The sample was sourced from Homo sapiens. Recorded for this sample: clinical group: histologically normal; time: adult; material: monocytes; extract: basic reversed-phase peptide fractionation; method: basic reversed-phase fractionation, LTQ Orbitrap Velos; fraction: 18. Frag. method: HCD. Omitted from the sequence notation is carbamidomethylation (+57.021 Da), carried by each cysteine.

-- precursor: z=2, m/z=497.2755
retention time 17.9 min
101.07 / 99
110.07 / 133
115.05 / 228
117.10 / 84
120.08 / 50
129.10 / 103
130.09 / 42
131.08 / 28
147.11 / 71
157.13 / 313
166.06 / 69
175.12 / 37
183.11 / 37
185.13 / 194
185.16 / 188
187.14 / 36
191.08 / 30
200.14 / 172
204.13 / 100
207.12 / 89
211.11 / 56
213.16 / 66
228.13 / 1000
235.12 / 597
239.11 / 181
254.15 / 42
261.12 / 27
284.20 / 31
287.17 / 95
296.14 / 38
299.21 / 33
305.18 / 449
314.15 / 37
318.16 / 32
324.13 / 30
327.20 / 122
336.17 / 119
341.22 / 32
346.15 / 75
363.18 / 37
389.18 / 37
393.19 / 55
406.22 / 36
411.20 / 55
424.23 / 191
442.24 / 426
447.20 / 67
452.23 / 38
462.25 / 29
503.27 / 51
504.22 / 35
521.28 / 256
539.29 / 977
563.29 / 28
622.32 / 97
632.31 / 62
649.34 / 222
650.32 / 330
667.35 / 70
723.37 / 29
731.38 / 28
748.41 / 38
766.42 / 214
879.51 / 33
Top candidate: [+43.0058]-ALVQPHTGK, probability 99%
Theoretical neutral mass: 992.5403 Da
Mass error: -3.9 ppm
Cleavages seen: 8 of 8
Protein: 6-phosphogluconolactonase (PGLS, O95336)
Residues whose order the peaks leave open: none
Ions assigned: {"b2": 228.13, "y5": 539.29, "int. PH": 235.12, "y3": 305.18, "y4": 442.24, "y6-NH3": 650.32, "y5-H2O": 521.28, "b1": 115.05, "y6-H2O": 649.34, "y7": 766.42, "y4-H2O": 424.23, "int. LV-CO": 185.16, "int. HT": 239.11, "a2": 200.14, "imm(H)": 110.07, "b3": 327.20, "int. PHT": 336.17, "y1-H2O": 129.10, "y2": 204.13, "imm(Q)": 101.07, "y3-H2O": 287.17, "int. PH-CO": 207.12, "y1": 147.11, "y6": 667.35, "int. LV": 213.16, "int. PHTG": 393.19, "y1-NH3": 130.09, "y7-H2O": 748.41, "int. HTG": 296.14, "int. QPH": 363.18, "a3": 299.21, "y8": 879.51, "int. LVQ": 341.22, "int. PHT-H2O": 318.16, "int. VQPH": 462.25}